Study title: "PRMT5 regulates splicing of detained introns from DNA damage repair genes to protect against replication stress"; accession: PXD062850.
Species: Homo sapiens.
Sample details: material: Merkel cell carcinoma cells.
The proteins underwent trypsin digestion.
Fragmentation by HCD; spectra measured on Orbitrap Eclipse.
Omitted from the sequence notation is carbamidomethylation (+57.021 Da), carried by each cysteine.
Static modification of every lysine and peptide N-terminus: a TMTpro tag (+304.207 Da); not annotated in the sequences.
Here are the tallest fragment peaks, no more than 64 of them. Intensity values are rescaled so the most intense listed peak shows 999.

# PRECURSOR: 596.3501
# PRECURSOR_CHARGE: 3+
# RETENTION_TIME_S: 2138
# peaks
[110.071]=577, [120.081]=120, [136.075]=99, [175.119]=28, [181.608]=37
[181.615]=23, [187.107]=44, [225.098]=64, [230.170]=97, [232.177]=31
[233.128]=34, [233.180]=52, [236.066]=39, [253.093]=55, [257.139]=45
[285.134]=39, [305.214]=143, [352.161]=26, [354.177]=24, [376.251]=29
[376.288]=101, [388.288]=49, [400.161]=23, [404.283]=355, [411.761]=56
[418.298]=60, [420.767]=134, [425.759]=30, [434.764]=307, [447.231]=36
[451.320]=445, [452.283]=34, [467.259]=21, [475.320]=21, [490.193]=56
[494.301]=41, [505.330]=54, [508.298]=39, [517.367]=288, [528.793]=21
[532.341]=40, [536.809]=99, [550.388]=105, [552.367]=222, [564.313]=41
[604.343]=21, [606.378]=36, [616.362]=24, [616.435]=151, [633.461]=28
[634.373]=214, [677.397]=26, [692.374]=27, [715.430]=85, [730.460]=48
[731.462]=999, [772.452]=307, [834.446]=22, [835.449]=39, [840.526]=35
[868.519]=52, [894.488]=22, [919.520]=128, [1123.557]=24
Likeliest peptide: VLVDHFGYTK
How sure: very strong
Theoretical neutral mass: 1786.0275 Da; Cleavages seen: 9 of 9; Precursor neutral mass: 1786.028 Da; Stretches of unproven order: none
Marked peaks: b4+ at 731.46 | imm H at 110.07 | y1+ at 451.32 | b1+ at 404.28 | y4+ at 772.45 | b5++ at 434.76 | b2+ at 517.37 | y2+ at 552.37 | b3+ at 616.44 | intact tag at 305.21 | y5+ at 919.52 | imm F at 120.08 | a1+ at 376.29 | imm Y at 136.08 | b7++ at 536.81 | y3+ at 715.43 | internal DH-CO at 225.10 | internal DH at 253.09 | b5+ at 868.52 | internal HF-CO at 257.14 | internal HF at 285.13 | b6++ at 508.30 | a5+ at 840.53 | b5-H2O++ at 425.76 | internal VDH at 352.16 | internal DHF at 400.16 | y6++ at 528.79